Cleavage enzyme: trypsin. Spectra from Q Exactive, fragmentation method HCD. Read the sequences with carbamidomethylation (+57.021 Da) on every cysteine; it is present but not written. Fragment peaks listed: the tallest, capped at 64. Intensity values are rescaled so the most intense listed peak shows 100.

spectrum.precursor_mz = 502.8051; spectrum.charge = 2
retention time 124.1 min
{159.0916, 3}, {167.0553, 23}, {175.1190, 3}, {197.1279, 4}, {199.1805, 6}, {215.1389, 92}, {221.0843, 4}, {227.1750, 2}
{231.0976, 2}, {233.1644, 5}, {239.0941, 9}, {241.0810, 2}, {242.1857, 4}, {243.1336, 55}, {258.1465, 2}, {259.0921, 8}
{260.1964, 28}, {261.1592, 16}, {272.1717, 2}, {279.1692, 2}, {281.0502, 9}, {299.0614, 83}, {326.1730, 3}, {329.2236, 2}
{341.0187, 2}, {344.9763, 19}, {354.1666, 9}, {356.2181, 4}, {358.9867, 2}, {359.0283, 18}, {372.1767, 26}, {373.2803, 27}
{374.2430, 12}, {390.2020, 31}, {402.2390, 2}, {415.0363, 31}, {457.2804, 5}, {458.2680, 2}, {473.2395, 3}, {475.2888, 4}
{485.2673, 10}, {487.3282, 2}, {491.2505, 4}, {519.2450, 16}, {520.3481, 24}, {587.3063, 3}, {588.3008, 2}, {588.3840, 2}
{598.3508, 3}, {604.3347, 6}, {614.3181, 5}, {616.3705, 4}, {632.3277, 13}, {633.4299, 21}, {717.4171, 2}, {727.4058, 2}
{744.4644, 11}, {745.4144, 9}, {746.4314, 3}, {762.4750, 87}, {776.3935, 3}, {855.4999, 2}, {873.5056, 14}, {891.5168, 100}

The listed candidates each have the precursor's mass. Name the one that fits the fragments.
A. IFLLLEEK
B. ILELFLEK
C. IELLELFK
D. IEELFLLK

IEELFLLK (D). The counts of b and y ions that match are 5 for A, 4 for B, 5 for C and 10 for D.

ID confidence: very strong, 99%
Ion assignments: {"int(LL-CO)": 199.18, "a2+": 215.14, "int(LL)": 227.18, "int(EE-CO)": 231.10, "int(LF-CO)": 233.16, "int(EE-H2O)": 241.08, "y2-H2O+": 242.19, "b2+": 243.13, "int(EE)": 259.09, "y2+": 260.20, "int(LF)": 261.16, "b3-H2O+": 354.17, "b3+": 372.18, "y3+": 373.28, "int(LFL)": 374.24, "int(ELF)": 390.20, "int(LFLL)": 487.33, "int(EELF)": 519.25, "y4+": 520.35, "a5+": 604.33, "b5-H2O+": 614.32, "b5+": 632.33, "y5+": 633.43, "a6+": 717.42, "b6-H2O+": 727.41, "y6-H2O+": 744.46, "b6+": 745.41, "y6+": 762.48, "y7-H2O+": 873.51, "y7+": 891.52}